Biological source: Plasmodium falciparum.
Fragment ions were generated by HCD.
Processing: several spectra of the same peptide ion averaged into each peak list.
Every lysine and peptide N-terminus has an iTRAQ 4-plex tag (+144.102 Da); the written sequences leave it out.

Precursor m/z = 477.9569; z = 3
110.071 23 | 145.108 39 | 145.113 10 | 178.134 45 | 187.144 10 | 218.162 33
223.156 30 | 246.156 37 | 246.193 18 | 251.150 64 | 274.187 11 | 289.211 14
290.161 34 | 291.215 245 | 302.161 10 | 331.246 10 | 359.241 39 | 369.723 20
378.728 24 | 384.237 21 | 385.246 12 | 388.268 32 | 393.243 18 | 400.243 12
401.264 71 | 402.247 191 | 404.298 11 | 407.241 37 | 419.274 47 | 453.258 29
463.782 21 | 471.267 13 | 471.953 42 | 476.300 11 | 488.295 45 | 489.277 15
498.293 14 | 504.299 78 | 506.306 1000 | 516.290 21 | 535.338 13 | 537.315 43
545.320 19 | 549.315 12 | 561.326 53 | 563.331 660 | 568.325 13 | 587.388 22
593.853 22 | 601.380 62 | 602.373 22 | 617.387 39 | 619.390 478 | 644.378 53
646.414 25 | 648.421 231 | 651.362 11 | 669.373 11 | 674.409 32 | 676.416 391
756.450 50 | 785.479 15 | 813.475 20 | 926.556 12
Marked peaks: y1 (291.215), y2 (419.274), y4 (619.390), y5 (756.450), y5 2+ (378.728), y8 2+ (537.315), y9 2+ (593.853), b1 (246.156), b2 (359.241), b3 (506.306), b4 (563.331), b5 (676.416), b6 (813.475), b6 2+ (407.241), b7 (926.556), b7 2+ (463.782), y1-NH3 (274.187), y2-H2O (401.264), y2-NH3 (402.247), y3-NH3 (489.277), y4-H2O (601.380), y5-H2O 2+ (369.723), b3-H2O (488.295), b4-H2O (545.320), b8-H2O 2+ (498.293), a1 (218.162), a2 (331.246), a4 (535.338), a5 (648.421), a6 (785.479), precursor-H2O 3+ (471.953), internal LH-CO (223.156), internal LH (251.150), imm(H) (110.071), tag ion (145.108)
Putative IDs:
- TLFGLHLSQK: 99%
Chemical formula: C61[13C]6H110N16[15N]2O16 | Calculated mass: 1430.8489 Da | Order not fixed by the main ion series: none